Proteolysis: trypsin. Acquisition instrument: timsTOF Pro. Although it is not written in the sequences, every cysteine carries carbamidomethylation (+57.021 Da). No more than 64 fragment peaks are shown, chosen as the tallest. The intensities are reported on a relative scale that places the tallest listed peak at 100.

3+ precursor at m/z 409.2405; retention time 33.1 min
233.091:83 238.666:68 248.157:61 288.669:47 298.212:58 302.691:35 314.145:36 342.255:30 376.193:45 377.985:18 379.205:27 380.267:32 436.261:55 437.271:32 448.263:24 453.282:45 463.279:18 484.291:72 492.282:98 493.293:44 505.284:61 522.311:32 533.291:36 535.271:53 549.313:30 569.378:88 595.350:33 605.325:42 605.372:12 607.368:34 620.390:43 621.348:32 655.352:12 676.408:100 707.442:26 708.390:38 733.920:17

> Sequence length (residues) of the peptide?
Its length is 11 residues.

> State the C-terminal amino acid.
It is lysine (K).

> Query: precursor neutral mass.
Using (m/z − 1.00728) × 3, the mass is 1224.700 Da.

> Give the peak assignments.
y2 248.157, y3 379.205, y4 492.282, y5 605.372, y6 676.408, b4 436.261, b6 621.348, b5-NH3 533.291, int. ALI 298.212

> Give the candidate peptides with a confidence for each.
HKGINALIMTK (very high)

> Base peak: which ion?
The peak at m/z 676.408 is y6: the last 6 residues (ALIMTK), charge 1+.

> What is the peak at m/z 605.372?
The identity of the m/z 605.372 peak is y5: the last 5 residues (LIMTK), charge 1+.